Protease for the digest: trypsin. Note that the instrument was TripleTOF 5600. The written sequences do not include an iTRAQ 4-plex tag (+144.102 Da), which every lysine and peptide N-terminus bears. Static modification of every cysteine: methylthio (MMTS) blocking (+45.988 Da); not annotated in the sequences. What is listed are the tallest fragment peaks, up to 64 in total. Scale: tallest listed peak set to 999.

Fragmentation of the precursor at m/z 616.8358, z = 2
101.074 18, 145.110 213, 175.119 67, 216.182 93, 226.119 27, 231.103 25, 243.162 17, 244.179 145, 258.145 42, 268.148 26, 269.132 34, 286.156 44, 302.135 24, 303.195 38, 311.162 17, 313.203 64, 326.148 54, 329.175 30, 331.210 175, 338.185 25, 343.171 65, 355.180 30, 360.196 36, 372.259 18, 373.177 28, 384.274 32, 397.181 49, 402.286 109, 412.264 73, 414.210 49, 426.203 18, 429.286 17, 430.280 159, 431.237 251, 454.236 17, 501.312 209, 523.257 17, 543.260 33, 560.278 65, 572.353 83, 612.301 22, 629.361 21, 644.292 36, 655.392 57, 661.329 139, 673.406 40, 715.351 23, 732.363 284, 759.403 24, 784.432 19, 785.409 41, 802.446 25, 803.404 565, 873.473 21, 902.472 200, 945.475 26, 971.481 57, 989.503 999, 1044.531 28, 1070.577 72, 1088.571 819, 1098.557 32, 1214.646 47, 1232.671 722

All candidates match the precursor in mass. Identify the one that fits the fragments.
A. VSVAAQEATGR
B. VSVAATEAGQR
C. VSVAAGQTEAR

Candidate B: VSVAATEAGQR.

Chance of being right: 99%
Identified fragments: 145.110 cleaved tag | 175.119 y1 | 216.182 a1 | 244.179 b1 | 258.145 SVA internal | 286.156 y2-17 | 302.135 ATE internal | 313.203 b2-18 | 331.210 b2 | 343.171 y3-17 | 360.196 y3 | 402.286 a3 | 412.264 b3-18 | 414.210 y4-17 | 430.280 b3 | 431.237 y4 | 501.312 b4 | 543.260 y5-17 | 560.278 y5 | 572.353 b5 | 644.292 y6-17 | 655.392 b6-18 | 661.329 y6 | 673.406 b6 | 732.363 y7 | 784.432 b7-18 | 802.446 b7 | 803.404 y8 | 873.473 b8 | 902.472 y9 | 971.481 y10-18 | 989.503 y10 | 1232.671 prec